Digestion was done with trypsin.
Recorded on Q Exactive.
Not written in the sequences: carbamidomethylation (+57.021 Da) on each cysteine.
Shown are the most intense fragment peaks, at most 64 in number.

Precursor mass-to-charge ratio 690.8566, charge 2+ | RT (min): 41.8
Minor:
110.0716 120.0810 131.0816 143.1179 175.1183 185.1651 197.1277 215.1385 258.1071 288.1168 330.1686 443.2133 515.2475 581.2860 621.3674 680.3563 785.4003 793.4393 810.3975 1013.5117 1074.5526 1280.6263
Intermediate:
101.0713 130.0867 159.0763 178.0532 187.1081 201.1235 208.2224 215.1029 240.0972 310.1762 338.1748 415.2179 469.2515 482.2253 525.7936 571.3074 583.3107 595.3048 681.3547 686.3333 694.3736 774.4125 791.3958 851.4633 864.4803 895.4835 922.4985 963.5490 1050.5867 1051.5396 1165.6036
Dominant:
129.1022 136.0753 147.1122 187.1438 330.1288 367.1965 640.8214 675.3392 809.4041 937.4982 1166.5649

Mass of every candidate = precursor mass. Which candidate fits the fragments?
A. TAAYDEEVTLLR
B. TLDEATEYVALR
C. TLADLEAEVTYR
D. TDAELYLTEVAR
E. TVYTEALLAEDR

B, TLDEATEYVALR. b and y ions with a match: 1 for A, 8 for B, 3 for C, 3 for D and 2 for E.

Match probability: 90%
Fragment annotation: y1 (175.12), y5 (621.37), y7 (851.46), y8 (922.50), y9 (1051.54), y10 (1166.56), b2 (215.14), b3 (330.17), y6-NH3++ (367.20), b2-H2O (197.13), a2 (187.14), immonium Y (136.08)
Likely also present: VDDIKDVLDGYK, 2+, precursor 690.36. Ions: y1 (147.11), b2 (215.10), y2 (310.18), b3 (330.13), b4 (443.21), y4 (482.23), b5 (571.31), y5 (595.30), b6 (686.33), y6 (694.37), b7 (785.40), y7 (809.40), y8 (937.50), b9 (1013.51), y9 (1050.59), y10 (1165.60), y11 (1280.63)